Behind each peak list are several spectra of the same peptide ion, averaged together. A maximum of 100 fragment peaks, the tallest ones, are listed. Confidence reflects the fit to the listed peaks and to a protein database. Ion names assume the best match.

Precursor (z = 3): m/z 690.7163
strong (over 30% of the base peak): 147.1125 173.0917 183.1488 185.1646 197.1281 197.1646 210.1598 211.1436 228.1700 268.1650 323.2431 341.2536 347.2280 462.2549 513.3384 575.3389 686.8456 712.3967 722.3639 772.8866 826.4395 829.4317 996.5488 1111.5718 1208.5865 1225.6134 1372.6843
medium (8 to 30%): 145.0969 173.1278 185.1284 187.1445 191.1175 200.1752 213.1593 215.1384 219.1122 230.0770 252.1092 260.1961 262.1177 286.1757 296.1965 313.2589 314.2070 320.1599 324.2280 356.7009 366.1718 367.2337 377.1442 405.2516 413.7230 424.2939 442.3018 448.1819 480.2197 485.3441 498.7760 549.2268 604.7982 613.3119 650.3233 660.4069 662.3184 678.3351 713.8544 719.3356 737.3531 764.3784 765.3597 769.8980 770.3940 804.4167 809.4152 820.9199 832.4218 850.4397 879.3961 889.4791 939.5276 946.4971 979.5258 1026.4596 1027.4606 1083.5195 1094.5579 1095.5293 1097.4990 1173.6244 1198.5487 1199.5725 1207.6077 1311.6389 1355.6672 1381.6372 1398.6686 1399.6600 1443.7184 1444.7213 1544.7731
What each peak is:
  147.1125 y(1) +K
  260.1961 y(2) +L
  347.2280 y(3) +S
  462.2549 y(4) +D
  575.3389 y(5) +L
  712.3967 y(6) +H
  356.7009 y(6)++
  826.4395 y(7) +N
  413.7230 y(7)++
  939.5276 y(8) +L
  996.5488 y(9) +G
  498.7760 y(9)++
  1111.5718 y(10) +D
  1225.6134 y(11) +N
  613.3119 y(11)++
  1372.6843 y(12) +F
  686.8456 y(12)++
  1443.7184 y(13) +A
  722.3639 y(13)++
  1544.7731 y(14) +T
  772.8866 y(14)++
  829.4317 y(15)++ +I
  809.4152 y(7)-NH3
  979.5258 y(9)-NH3
  1207.6077 y(11)-H2O
  1208.5865 y(11)-NH3
  604.7982 y(11)-NH3++
  1355.6672 y(12)-NH3
  678.3351 y(12)-NH3++
  713.8544 y(13)-NH3++
  764.3784 y(14)-NH3++
  820.9199 y(15)-NH3++
  145.0969 int(TA-CO)
  173.0917 int(TA)
  185.1646 int(VI-CO)
  187.1445 int(IT-CO)
  191.1175 int(AF-CO)
  197.1281 int(IT-H2O)
  200.1752 int(KV-CO)
  213.1593 int(VI)
  215.1384 int(IT)
  219.1122 int(AF)
  228.1700 int(KV)
  230.0770 int(ND)
  252.1092 int(NH)
  262.1177 int(FN)
  268.1650 int(ITA-H2O)
  286.1757 int(ITA)
  296.1965 int(VIT-H2O)
  314.2070 int(VIT)
  320.1599 int(TAF)
  341.2536 int(KVI)
  366.1718 int(HLD)
  377.1442 int(FND)
  442.3018 int(KVIT)
  448.1819 int(AFND)
  480.2197 int(NHLD)
  1444.7213 y(13) 13C
Best candidate: GKKVITAFNDGLNHLDSLK (0.99)
Molecular formula: C92H152N26O28; Calculated monoisotopic mass: 2069.1269 Da; Backbone bonds with an ion: 15 of 18; Organism: Mus musculus; Residues the ladder does not order: G1-V4

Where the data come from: The specimen is from Mus musculus. MS2 fragmentation method: HCD.